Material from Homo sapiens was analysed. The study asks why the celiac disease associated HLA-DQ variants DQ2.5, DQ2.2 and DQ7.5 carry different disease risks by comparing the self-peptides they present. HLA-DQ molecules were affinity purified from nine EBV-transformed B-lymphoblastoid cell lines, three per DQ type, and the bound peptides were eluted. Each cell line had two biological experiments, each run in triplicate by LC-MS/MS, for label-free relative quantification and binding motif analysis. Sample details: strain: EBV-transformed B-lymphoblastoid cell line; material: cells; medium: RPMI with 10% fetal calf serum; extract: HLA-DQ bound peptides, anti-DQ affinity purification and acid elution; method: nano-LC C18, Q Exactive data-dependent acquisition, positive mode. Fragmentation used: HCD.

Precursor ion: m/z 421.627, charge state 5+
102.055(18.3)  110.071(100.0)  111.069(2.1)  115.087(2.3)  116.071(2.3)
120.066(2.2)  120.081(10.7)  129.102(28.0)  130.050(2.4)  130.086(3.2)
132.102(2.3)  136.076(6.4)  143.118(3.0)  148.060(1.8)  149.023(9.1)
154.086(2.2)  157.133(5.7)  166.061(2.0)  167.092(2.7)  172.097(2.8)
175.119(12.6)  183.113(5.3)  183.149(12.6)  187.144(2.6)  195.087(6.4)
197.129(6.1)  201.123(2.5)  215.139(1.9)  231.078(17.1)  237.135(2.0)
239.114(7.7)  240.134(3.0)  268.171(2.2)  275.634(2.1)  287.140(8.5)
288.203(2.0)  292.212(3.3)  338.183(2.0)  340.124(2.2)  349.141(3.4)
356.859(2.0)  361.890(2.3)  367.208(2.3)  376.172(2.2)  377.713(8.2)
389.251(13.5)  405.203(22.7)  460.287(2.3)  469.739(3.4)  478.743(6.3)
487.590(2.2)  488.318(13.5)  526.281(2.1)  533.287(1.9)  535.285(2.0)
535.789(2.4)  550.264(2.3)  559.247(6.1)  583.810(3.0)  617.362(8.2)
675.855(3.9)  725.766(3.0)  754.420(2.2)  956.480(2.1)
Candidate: PKTHVTHHPISDHEVTLR - 0.99
Modified residues: none | Monoisotopic mass: 2103.0974 Da | Matched intensity: 56% | Residues whose order the peaks leave open: P1-H8, S11-D12
Annotated peaks:
y1	175.119
y2	288.203
y3	389.251
y4	488.318
y5	617.362
y6	754.420
y6++	377.713
y8	956.480
y8++	478.743
y9++	535.285
y10++	583.810
b12++	675.855
y8-H2O++	469.739
y9-H2O++	526.281
internal VT-H2O	183.113
internal TL-CO	187.144
internal TL-H2O	197.129
internal VT	201.123
internal TL	215.139
internal HV	237.135
internal TH	239.114
internal THV	338.183
internal SDH	340.124
internal KTH	367.208
internal THH	376.172
internal PISDH	550.264
imm(E)	102.055
imm(H)	110.071
y9++ M+1	535.789